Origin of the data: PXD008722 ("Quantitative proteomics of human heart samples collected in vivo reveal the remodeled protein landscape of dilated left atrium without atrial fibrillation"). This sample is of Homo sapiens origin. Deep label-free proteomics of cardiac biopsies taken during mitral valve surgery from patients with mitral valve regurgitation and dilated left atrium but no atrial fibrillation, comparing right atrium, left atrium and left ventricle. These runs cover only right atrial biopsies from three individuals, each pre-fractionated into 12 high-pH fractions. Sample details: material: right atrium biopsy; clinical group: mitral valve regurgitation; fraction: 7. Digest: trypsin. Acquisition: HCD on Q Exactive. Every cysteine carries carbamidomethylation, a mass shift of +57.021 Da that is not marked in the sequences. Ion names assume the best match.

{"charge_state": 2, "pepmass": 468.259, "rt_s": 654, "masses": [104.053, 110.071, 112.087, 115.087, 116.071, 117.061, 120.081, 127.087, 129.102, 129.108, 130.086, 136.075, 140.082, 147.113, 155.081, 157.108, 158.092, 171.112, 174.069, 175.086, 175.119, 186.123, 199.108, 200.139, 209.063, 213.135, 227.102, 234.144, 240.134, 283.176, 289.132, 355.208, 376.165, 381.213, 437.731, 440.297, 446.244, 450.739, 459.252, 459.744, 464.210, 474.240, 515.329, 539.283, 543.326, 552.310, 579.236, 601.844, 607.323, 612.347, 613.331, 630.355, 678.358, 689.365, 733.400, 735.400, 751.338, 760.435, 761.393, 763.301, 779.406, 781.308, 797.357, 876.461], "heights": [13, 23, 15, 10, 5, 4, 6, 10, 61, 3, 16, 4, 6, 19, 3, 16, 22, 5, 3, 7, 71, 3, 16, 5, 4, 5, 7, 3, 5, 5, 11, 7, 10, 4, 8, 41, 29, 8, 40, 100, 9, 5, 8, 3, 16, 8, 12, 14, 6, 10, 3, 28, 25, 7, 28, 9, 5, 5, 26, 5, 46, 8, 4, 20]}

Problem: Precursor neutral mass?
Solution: 934.503 Da. Working: subtract the proton mass 1.00728 from the m/z, then multiply by 2.

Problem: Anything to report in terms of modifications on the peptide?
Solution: The answer is no.

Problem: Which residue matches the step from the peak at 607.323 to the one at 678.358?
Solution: The spacing of 71.035 matches alanine (A), whose residue mass is 71.037.

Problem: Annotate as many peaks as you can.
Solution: y_1 +R at 175.12; y_5 at 607.32; y_6 +A at 678.36; y_7 +T at 779.41; b_5 at 543.33; b_6 +S at 630.36; b_7 +M at 761.39; y_1-H2O at 157.11; y_1-NH3 at 158.09; y_2-NH3 at 289.13; y_3-NH3 at 376.17; b_6-H2O at 612.35; b_6-NH3 at 613.33; a_5 at 515.33; a_7 at 733.40; parent-H2O++ at 459.25; parent-NH3++ at 459.74; immonium M at 104.05; immonium R-NH3 at 112.09

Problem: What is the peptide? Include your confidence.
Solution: RTATLSMR
Chance of being right: 99%